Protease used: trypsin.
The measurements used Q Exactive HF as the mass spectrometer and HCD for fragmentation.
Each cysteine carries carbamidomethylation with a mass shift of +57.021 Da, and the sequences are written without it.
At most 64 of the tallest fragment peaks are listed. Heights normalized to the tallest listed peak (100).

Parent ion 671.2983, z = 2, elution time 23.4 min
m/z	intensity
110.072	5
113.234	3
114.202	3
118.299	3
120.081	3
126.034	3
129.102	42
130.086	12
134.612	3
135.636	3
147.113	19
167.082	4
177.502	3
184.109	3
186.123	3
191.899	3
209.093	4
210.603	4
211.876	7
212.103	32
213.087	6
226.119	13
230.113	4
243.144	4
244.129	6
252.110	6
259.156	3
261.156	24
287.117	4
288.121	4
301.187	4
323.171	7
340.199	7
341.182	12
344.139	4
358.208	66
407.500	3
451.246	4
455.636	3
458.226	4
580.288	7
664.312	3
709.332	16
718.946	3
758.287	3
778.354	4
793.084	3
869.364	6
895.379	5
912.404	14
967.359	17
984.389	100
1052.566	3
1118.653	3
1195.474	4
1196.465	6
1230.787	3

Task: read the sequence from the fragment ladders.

With m/z 671.2983 and charge 2+, the precursor has a neutral mass of 1340.582 Da.

y ladder as read from the C-terminus, with water plus a proton (19.018) as the base:
y1 147.113: +128.095 = K
y2 261.156: +114.043 = N
y3 358.208: +97.052 = P
Difference between MH+ and the last y ion: 983.38 = a gap that this step does not resolve

Take a proton (1.007) as the start and read the b series from the N-terminus:
b(n) 451.246: +450.239 = a gap that this step does not resolve
b(n) 580.288: +129.042 = E
b(n) 709.332: +129.044 = E
b(n) 869.364: +160.032 = C(+57.02)
b(n) 984.389: +115.025 = D
b(n) 1195.474: +211.085 = tentatively N + P, order unknown
What remains between the final b ion and the whole peptide (MH+, less water)? 128.10 = K

What the steps support is [450.239]EECDPNK; they leave the rest open.

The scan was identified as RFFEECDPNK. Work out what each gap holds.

RFF weighs 450.238, for the gap of 450.239.
Its calculated mass is 1340.582 Da, and the precursor gives 1340.582.

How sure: very high
Fragment matches: y1 at 147.113, y2 at 261.156, y3 at 358.208, b3 at 451.246, b4 at 580.288, b5 at 709.332, b6 at 869.364, b7 at 984.389, b9 at 1195.474, y1-18 at 129.102, y1-17 at 130.086, y2-18 at 243.144, y2-17 at 244.129, y3-18 at 340.199, y3-17 at 341.182, b7-17 at 967.359, internal-PN-28 at 184.109, internal-PN at 212.103, internal-DP at 213.087, immonium F at 120.081